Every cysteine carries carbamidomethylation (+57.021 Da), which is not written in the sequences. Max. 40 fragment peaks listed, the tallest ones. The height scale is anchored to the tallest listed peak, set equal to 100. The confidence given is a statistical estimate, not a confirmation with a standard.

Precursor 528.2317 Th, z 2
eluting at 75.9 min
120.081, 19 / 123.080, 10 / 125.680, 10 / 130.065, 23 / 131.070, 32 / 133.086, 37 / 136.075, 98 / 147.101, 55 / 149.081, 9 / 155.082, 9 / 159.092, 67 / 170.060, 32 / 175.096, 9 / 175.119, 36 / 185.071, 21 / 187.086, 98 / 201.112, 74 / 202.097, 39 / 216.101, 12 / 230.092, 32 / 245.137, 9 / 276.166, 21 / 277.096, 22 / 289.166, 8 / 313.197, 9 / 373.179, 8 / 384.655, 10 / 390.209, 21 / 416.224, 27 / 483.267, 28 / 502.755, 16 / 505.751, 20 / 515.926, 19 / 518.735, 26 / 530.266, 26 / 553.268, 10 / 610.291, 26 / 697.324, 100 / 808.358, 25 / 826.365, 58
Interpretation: WTSCSTGTR
Conf.: 30%
Neutral mass: 1054.449 Da
Marked peaks:
imm W 159.092
y1 175.119
y2 276.166
y4-H2O 416.224

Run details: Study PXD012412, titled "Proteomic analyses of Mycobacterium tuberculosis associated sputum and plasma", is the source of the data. Species in the dataset: Mycobacterium tuberculosis and Homo sapiens. Peptides were generated by digestion with trypsin. Note that the data were acquired on Q Exactive with HCD fragmentation.